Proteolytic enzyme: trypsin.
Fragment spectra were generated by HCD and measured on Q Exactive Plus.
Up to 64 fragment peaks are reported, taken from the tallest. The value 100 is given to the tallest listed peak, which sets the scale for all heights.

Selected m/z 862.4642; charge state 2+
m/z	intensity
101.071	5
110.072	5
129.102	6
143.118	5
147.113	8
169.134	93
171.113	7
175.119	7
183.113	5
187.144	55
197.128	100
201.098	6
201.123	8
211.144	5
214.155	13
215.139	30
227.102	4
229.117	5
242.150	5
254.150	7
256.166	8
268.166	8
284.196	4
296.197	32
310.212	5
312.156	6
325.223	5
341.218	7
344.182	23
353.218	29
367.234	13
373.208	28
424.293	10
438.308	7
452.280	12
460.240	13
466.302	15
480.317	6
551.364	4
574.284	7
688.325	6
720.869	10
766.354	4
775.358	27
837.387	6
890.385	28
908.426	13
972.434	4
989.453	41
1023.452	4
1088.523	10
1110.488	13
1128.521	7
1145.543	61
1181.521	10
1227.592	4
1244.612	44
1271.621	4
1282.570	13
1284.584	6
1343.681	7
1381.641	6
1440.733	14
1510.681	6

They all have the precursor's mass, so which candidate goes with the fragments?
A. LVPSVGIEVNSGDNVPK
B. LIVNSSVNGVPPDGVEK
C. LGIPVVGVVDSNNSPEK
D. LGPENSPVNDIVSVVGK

Answer: C
Count the b and y ions that match: 2 for A, 1 for B, 17 for C and 3 for D.

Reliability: 0.99
Ion assignments: 1145.543: y11, 1244.612: y12, 989.453: y9, 296.197: int PVV, 353.218: int PVVG, 373.208: y3, 890.385: y8, 775.358: y7, 1440.733: y14, 367.234: int GIPV, 460.240: y4, 1088.523: y10, 720.869: y14++, 256.166: int VVG, 147.113: y1, 268.166: int GIP, 1343.681: y13, 171.113: b2, 574.284: y5, 1128.521: y11-NH3, 129.102: y1-H2O, 688.325: y6, 480.317: b5, 310.212: int IPV, 143.118: a2, 284.196: b3, 972.434: y9-NH3, 1227.592: y12-NH3